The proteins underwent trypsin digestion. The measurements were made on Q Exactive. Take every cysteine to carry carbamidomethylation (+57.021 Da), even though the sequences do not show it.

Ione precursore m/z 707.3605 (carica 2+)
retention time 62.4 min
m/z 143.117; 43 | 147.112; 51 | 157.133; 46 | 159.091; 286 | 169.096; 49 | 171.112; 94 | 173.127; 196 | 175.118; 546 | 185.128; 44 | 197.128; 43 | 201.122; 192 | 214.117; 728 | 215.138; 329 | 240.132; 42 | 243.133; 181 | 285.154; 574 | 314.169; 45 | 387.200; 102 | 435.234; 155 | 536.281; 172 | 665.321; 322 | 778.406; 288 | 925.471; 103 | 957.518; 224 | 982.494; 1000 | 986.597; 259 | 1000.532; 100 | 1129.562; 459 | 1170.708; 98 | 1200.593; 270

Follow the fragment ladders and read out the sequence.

Precursor (2+) at m/z 707.3605: neutral mass 1412.706 Da.

Series: y; read from: C-terminus; start: water plus a proton (19.018):
y1 175.118: +156.100 = R
y3 435.234: +260.116 = possibly L/I + M(+15.99), or P + Y
y4 536.281: +101.047 = T
y5 665.321: +129.040 = E
y6 778.406: +113.085 = L/I
y7 925.471: +147.065 = F
y8 982.494: +57.023 = G
y9 1129.562: +147.068 = F
y10 1200.593: +71.031 = A
The whole peptide (MH+) lies 213.12 above the last y ion, matching possibly G + R, or N + V

b ladder from the N-terminus, baseline proton = 1.007:
b2 214.117: +213.110 = possibly G + R, or N + V
b3 285.154: +71.037 = A

Partial sequence: <213.110>AFGFLET<260.116>R. Read L as L or I.

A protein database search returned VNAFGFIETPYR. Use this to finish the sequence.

The gap of 213.110 is VN, calculated 213.111.
The gap of 260.116 is PY, calculated 260.116.
Whole peptide: calculated 1412.709 Da, measured 1412.706.

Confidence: very high
Explained peaks: y1 (175.118); b2 (214.117); int. IE-CO (215.138); int. IE (243.133); b3 (285.154); y3 (435.234); y4 (536.281); y5 (665.321); y6 (778.406); y7 (925.471); y8 (982.494); y9 (1129.562); y10 (1200.593)